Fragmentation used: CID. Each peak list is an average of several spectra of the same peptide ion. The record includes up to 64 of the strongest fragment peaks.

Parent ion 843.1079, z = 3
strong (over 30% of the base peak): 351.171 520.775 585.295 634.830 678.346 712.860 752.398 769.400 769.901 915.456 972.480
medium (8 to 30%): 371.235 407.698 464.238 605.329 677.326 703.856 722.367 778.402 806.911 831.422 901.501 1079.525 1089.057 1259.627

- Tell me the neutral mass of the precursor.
  Computed: 2526.302 Da. Method: (m/z − 1.00728) × 3.

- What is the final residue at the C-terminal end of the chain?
  R (arginine).

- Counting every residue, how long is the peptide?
  The peptide is 23 residues long.

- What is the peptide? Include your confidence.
  HNVPAGTHLIEVSSIGYFFSPVR
Conf.: secure
Close rivals: none

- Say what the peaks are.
  351.171 (b3) | 371.235 (y3) | 407.698 (b8^2) | 464.238 (b9^2) | 520.775 (b10^2) | 585.295 (b11^2) | 605.329 (y5) | 634.830 (b12^2) | 677.326 (b7) | 678.346 (b13^2) | 712.860 (b14-H2O^2) | 752.398 (y6) | 769.400 (b15-H2O^2) | 769.901 (b15-H2O^2 isotope) | 778.402 (b15^2) | 806.911 (b16^2) | 915.456 (y7) | 972.480 (y8) | 1089.057 (y20^2) | 1259.627 (y11)

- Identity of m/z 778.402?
  m/z 778.402 = b15^2; the first 15 residues (HNVPAGTHLIEVSSI), charge 2+.